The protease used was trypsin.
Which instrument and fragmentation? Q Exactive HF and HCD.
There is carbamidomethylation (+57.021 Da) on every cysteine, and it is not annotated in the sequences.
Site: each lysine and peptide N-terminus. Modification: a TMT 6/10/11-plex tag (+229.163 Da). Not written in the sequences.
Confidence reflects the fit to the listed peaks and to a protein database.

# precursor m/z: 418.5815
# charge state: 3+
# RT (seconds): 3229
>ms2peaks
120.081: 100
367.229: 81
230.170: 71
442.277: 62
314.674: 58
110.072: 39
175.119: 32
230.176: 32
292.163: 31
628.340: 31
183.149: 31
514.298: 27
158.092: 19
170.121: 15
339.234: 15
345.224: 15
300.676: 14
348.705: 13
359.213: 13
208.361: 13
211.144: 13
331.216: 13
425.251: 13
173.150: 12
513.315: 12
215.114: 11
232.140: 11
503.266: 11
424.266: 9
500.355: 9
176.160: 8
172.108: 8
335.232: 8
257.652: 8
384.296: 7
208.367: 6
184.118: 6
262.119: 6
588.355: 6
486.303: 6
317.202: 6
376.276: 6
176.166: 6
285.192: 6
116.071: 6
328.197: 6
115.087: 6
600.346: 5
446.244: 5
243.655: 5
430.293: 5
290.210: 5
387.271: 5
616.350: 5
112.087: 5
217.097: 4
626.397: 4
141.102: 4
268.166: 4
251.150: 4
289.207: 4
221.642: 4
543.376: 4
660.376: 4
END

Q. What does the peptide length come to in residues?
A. It contains 9 residues.

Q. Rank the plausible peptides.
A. HFNLAPLGR
Match probability: 99%

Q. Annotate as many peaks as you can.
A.
110.072,imm(H)
112.087,imm(R-17)
120.081,imm(F)
158.092,y1-17
175.119,y1
183.149,int(PL-28)
184.118,b1^2+
211.144,int(PL)
215.114,y2-17
221.642,y4^2+
230.170,whole tag
232.140,y2
257.652,b2^2+
262.119,int(FN)
268.166,int(PLG)
314.674,b3^2+
328.197,y3-17
339.234,a1
345.224,y3
367.229,b1
424.266,y4-18
425.251,y4-17
442.277,y4
486.303,a2
513.315,y5
514.298,b2
600.346,a3
626.397,y6
628.340,b3

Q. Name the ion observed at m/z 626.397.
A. At m/z 626.397: y6, corresponding to the last 6 residues (LAPLGR), charge 1+.